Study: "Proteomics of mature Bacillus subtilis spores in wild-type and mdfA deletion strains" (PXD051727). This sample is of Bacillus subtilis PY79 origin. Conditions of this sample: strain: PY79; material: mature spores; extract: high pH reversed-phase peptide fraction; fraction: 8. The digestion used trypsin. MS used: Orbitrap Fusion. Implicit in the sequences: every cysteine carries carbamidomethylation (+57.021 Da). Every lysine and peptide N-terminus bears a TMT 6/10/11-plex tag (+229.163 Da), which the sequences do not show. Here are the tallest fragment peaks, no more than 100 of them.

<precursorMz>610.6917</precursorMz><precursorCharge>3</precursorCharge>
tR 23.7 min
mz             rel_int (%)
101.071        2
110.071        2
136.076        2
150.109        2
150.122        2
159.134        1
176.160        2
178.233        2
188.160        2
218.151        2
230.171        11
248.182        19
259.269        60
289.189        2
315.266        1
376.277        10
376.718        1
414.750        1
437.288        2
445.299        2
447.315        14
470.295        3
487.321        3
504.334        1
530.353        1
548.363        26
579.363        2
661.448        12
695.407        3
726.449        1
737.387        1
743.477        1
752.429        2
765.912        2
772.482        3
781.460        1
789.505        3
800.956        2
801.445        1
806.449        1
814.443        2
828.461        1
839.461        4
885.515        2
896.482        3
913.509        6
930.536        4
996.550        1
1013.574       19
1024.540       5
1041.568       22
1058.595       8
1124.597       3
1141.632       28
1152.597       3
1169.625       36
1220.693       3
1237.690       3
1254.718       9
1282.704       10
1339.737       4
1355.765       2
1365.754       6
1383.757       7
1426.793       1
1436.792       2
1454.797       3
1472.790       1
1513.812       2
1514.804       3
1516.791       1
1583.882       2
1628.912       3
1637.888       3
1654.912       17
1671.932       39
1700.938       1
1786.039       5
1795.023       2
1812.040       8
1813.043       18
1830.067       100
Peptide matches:
1. TRPQGSGQQLTAK [99%]
Modifications: only the fixed ones | Monoisotopic mass: 1829.0525 Da | Precursor error: +0.4 ppm | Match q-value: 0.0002 | Protein match: Coproporphyrinogen III oxidase (cgoX, P32397) | Protein positions: 210-222 | Taxon: Bacillus subtilis | Order not shown by the fragments: T1-R2, P3-G7
Annotated peaks: 376.28 is y1, 447.32 is y2, 548.36 is y3, 661.45 is y4, 789.51 is y5, 487.32 is b2, 913.51 is b7, 1041.57 is b8, 1169.63 is b9, 1282.70 is b10, 1383.76 is b11, 1454.80 is b12, 530.35 is y3-H2O, 772.48 is y5-NH3, 470.30 is b2-NH3, 695.41 is b4-NH3, 752.43 is b5-NH3, 376.72 is b5-NH3 2+, 839.46 is b6-NH3, 896.48 is b7-NH3, 1024.54 is b8-NH3, 1152.60 is b9-NH3, 1365.75 is b11-H2O, 1436.79 is b12-H2O, 885.52 is a7, 1013.57 is a8, 1141.63 is a9, 1254.72 is a10, 1355.77 is a11, 1426.79 is a12, 1830.07 is precursor, 101.07 is Q immonium, 230.17 is cleaved tag